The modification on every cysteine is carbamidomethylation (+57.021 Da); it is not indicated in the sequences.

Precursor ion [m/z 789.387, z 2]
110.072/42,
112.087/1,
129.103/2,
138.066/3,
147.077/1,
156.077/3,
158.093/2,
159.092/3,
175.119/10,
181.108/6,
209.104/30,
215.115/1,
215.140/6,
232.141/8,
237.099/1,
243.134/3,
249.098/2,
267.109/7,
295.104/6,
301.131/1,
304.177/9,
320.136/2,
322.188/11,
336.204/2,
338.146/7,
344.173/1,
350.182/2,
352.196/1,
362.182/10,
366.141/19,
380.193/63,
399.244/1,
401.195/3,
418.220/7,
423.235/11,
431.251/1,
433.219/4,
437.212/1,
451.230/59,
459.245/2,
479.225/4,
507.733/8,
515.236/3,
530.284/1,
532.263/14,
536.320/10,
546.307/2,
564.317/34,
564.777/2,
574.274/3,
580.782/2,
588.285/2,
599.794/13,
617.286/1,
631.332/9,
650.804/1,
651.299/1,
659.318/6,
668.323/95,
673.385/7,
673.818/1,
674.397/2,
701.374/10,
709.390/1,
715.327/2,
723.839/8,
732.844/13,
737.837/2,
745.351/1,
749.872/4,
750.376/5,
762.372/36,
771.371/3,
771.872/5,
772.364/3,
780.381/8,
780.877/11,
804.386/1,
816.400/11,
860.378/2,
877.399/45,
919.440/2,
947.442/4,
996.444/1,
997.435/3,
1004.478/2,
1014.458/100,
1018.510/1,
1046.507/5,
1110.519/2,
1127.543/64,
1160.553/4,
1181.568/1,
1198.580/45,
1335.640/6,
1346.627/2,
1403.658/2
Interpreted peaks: 110.072 immonium H, 112.087 immonium R-NH3, 158.093 y1-NH3, 159.092 immonium W, 175.119 y1, 181.108 int HA-CO, 209.104 int HA, 215.115 y2-NH3, 215.140 a2, 232.141 y2, 243.134 b2, 249.098 int EH-H2O, 267.109 int EH, 301.131 int NW, 320.136 int EHA-H2O, 322.188 int HAL, 338.146 int EHA, 352.196 a3, 362.182 b3-H2O, 380.193 b3, 401.195 y3-NH3, 418.220 y3, 423.235 a4, 433.219 b4-H2O, 437.212 int ALHD, 451.230 b4, 459.245 int HALH, 507.733 y8²⁺, 515.236 y4-NH3, 532.263 y4, 536.320 a5, 546.307 b5-H2O, 564.317 b5, 580.782 b10²⁺, 599.794 y10²⁺, 631.332 y5, 659.318 y11-H2O²⁺, 668.323 y11²⁺, 673.385 a6, 673.818 b11²⁺, 674.397 a6 13C, 701.374 b6, 723.839 y12-H2O²⁺, 732.844 y12²⁺, 745.351 y6-NH3, 762.372 y6, 780.381 parent-H2O²⁺, 780.877 parent-NH3²⁺, 816.400 b7, 860.378 y7-NH3, 877.399 y7, 919.440 a8, 947.442 b8, 996.444 y8-H2O, 997.435 y8-NH3, 1014.458 y8, 1018.510 a9, 1046.507 b9, 1110.519 y9-NH3, 1127.543 y9, 1160.553 b10, 1198.580 y10, 1335.640 y11, 1346.627 b11, 1403.658 b12
Rank 1: LEHALHDMVNWGR
Conf.: almost certain
Modifications: none; Calculated mass: 1576.7569 Da; Matched intensity: 90%; Backbone bonds with an ion: 12 of 12; Protein match: NADH-quinone oxidoreductase subunit B (nuoB, Q7N2I8); Position in protein: 42-54; Species: Photorhabdus laumondii

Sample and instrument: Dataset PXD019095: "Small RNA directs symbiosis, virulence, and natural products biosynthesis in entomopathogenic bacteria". Species: Photorhabdus laumondii. Proteins were digested with trypsin. Measured on Q Exactive.